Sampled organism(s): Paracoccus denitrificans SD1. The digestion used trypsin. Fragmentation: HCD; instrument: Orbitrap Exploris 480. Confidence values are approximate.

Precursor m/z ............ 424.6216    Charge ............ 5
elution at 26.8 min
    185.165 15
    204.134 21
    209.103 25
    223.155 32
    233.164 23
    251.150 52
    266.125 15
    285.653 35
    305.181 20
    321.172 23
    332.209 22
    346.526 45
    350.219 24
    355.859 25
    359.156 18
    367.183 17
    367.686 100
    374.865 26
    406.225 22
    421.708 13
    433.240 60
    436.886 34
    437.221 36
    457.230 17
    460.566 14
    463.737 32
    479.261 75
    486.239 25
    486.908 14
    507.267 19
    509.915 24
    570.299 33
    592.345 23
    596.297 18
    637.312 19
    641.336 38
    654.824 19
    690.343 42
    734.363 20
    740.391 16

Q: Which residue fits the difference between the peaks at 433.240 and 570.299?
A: The spacing of 137.059 matches histidine (H), whose residue mass is 137.059.

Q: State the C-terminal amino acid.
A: Lysine (K)

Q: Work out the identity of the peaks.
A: 204.134 y2, 209.103 int(AH), 223.155 a2, 251.150 b2, 266.125 int(HQ), 285.653 y6++, 305.181 y3, 321.172 y7++, 332.209 b3-H2O, 350.219 b3, 355.859 b9+++, 374.865 b10+++, 406.225 y9++, 433.240 y5, 436.886 b12+++, 437.221 b12+++ M+1, 460.566 b13+++, 463.737 y10++, 479.261 b4, 486.239 y15+++, 509.915 y16+++, 570.299 y6, 592.345 b5, 596.297 y13++, 641.336 y7, 654.824 b12++, 690.343 b13++

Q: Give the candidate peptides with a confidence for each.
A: HLVEIAHQHGADAVAHGATGK [99%]

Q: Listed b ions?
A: b2, b3, b4, b5, b9, b10, b12 and b13.

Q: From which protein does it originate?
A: Argininosuccinate synthase (argG, A1AZB7), residues 105 to 125.

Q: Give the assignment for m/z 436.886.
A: m/z 436.886 = b12+++; the first 12 residues (HLVEIAHQHGAD), charge 3+.